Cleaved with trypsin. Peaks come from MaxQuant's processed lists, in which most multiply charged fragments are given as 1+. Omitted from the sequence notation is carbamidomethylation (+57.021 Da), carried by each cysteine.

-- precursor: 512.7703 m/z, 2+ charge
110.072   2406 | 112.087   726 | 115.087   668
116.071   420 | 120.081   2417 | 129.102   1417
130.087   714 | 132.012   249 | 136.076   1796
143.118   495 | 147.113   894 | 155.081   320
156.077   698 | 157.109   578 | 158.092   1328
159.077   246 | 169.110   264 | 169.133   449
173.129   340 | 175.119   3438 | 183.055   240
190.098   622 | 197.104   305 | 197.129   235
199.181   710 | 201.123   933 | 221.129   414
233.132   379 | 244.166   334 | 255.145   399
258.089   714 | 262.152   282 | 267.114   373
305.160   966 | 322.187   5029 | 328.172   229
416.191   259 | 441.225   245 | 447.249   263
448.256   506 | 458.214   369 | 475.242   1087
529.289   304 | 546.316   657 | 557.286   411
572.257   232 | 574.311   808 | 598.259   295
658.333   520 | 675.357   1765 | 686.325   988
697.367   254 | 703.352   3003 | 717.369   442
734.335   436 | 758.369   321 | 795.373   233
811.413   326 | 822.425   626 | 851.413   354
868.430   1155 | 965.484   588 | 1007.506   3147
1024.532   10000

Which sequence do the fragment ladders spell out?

From precursor m/z 512.7703 and charge 2+, the neutral mass comes to 1023.526 Da.

y ladder (C-terminus first), start = water + proton (19.018):
y1 175.119: +156.101 = R
y2 322.187: +147.068 = F
y(n) 697.367: +375.180 = a gap that this step does not resolve
y(n) 811.413: +114.046 = N
y(n) 868.430: +57.017 = G
Remaining mass between the last y ion and MH+: 156.10 = R

Starting from a proton (1.007), the b series reads from the N-terminus:
b(n) 328.172: +327.165 = a gap that this step does not resolve
b(n) 475.242: +147.070 = F
b(n) 574.311: +99.069 = V
b(n) 703.352: +129.041 = E
Delta mass, final b ion to full peptide (MH+ minus water): 303.17 = a gap, perhaps F + R

The assignment is RGNFVEFR, and calculation gives its mass as 1023.525 Da.

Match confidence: 0.99
Identified fragments:
R-NH3 immonium	112.087
F immonium	120.081
y1-H2O	157.109
y1-NH3	158.092
y1	175.119
b2-NH3	197.104
y2-NH3	305.160
y2	322.187
b3	328.172
a4	447.249
b4-NH3	458.214
b4	475.242
a5	546.316
b5-NH3	557.286
b5	574.311
a6	675.357
b6-NH3	686.325
y5	697.367
b6	703.352
y6	811.413
y7-NH3	851.413
y7	868.430
p	1024.532